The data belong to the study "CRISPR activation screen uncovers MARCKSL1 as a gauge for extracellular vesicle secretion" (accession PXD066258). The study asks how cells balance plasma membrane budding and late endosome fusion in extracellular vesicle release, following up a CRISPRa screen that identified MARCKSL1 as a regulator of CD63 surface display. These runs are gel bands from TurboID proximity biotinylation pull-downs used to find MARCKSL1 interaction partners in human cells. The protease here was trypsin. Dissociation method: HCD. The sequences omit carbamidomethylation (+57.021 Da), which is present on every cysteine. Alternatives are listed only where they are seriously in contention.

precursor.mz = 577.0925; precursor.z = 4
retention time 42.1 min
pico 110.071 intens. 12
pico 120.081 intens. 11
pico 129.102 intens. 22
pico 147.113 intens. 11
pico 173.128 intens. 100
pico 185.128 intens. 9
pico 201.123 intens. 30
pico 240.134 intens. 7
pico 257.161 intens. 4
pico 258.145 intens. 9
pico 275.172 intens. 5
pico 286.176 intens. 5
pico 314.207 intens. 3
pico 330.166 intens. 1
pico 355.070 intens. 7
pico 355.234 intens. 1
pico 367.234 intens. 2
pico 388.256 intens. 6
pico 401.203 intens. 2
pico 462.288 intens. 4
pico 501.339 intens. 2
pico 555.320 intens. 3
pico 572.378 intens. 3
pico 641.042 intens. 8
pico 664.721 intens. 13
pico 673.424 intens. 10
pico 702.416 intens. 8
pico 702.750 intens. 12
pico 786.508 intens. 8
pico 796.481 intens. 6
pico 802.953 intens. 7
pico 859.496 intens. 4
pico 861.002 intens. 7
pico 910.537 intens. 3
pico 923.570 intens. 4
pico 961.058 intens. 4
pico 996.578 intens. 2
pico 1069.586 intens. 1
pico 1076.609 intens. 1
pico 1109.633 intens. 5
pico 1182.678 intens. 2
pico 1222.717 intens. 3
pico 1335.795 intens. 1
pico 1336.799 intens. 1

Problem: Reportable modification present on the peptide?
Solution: None to report.

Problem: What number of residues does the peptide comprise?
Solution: It has 21 residues.

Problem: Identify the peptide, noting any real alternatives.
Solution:
* SLIATVEKQLLGEHLTAILQK: high, 99%

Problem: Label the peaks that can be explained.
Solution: 147.113 [y1] | 275.172 [y2] | 388.256 [y3] | 501.339 [y4] | 572.378 [y5] | 673.424 [y6] | 786.508 [y7] | 923.570 [y8] | 462.288 [y8 2+] | 1109.633 [y10] | 555.320 [y10 2+] | 1222.717 [y11] | 1335.795 [y12] | 796.481 [y14 2+] | 861.002 [y15 2+] | 910.537 [y16 2+] | 961.058 [y17 2+] | 641.042 [y17 3+] | 996.578 [y18 2+] | 664.721 [y18 3+] | 702.416 [y19 3+] | 201.123 [b2] | 314.207 [b3] | 129.102 [y1-H2O] | 257.161 [y2-H2O] | 258.145 [y2-NH3] | 367.234 [b4-H2O] | 173.128 [a2] | 185.128 [int IA] | 286.176 [int IAT] | 330.166 [int TVE] | 355.234 [int QLL] | 401.203 [int ATVE] | 110.071 [immonium H] | 702.750 [y19 3+ isotope] | 1336.799 [y12 isotope]

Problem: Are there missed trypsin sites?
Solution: No cut occurred after K8, so the count is 1.

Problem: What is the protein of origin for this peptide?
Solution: Cullin-4B (CUL4B, Q13620), residues 439 to 459.